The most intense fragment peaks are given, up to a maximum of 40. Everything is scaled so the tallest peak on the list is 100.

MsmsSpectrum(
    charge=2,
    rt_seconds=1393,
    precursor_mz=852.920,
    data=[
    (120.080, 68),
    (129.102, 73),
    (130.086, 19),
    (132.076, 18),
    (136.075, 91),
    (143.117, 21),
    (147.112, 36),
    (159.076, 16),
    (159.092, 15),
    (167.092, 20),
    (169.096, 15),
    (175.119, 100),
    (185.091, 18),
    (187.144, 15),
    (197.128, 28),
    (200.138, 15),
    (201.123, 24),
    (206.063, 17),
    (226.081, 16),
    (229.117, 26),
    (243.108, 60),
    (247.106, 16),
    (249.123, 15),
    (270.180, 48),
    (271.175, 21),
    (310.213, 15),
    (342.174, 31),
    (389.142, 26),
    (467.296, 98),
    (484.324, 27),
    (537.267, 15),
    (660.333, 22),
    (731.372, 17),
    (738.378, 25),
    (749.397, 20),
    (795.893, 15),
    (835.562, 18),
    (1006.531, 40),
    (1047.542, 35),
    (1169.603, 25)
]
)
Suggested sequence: NQVAMNPVNTVFD(cam)AK
Probability: 0.40
Observed mass: 1703.825 Da
Peaks accounted for: y1-H2O (129.102); imm. F (120.080); b2 (243.108); y1 (147.112); y9 (1047.542); b3 (342.174); y2-NH3 (201.123); y1-NH3 (130.086); b2-NH3 (226.081); y2-H2O (200.138); y14(2+) (795.893); y4 (537.267)

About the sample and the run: Species sampled: Arabidopsis thaliana. The sample: material: anthers; time: flower stage 12-15; extract: immunoprecipitate. Proteolysis: trypsin. Instrument used: LTQ. Fragmentation used: HCD.